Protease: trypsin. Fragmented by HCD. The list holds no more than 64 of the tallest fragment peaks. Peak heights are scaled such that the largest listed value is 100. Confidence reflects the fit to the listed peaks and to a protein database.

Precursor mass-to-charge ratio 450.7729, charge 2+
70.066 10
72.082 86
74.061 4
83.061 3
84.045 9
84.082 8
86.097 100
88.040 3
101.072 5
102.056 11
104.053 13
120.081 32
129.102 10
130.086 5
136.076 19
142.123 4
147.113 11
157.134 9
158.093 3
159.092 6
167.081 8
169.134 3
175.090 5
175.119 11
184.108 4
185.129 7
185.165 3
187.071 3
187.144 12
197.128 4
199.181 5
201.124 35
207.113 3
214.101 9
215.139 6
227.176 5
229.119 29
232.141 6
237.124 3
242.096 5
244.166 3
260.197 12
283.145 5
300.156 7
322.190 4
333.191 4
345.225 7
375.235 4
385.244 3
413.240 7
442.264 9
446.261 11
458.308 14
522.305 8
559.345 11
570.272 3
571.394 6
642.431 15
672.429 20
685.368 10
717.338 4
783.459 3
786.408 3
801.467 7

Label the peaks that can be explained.
y1	147.11
y2	260.20
y4	446.26
y5	559.35
y6	672.43
y7	801.47
b2	229.12
y1-H2O	129.10
y1-NH3	130.09
y7-H2O	783.46
a2	201.12
prec-NH3²⁺	442.26
int. GE	187.07
int. LL-CO	199.18
int. LL	227.18
int. LGE	300.16
int. ELLG	413.24
imm. V	72.08
imm. E-H2O	84.05
imm. K-NH3	84.08
imm. L/I	86.10
imm. E	102.06

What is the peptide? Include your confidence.
VELLGEIK - very high

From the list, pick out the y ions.
y1, y2, y4, y5, y6 and y7.